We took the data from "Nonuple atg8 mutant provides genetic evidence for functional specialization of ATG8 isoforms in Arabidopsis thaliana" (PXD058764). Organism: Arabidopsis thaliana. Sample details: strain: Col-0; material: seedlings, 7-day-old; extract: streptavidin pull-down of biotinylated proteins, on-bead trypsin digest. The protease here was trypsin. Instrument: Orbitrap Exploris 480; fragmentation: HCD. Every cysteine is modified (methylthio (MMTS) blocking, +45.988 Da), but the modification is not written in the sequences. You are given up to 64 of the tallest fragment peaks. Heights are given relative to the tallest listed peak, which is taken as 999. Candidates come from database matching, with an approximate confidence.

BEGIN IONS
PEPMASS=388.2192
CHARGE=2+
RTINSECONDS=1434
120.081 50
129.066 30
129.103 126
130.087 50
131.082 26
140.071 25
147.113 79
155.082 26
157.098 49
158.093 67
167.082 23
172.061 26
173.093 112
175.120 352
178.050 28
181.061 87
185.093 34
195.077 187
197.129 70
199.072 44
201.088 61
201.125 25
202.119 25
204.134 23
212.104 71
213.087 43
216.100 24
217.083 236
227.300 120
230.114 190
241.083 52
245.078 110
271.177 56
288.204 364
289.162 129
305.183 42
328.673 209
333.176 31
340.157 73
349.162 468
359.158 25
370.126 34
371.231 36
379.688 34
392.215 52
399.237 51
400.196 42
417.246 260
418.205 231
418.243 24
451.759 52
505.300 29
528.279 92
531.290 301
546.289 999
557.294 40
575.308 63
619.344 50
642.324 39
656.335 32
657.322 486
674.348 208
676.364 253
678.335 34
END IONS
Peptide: VGNLSGTK
Match confidence: highly likely
Could also be: none found
Precursor error: +0.4 ppm
Intensity explained: 11%
Neutral mass: 774.424 Da
Order taken from the database: none
Fragment annotation: 147.113 [y1], 305.183 [y3], 392.215 [y4], 505.300 [y5], 619.344 [y6], 676.364 [y7], 157.098 [b2], 528.279 [b6], 130.087 [y1-NH3], 129.103 [a2]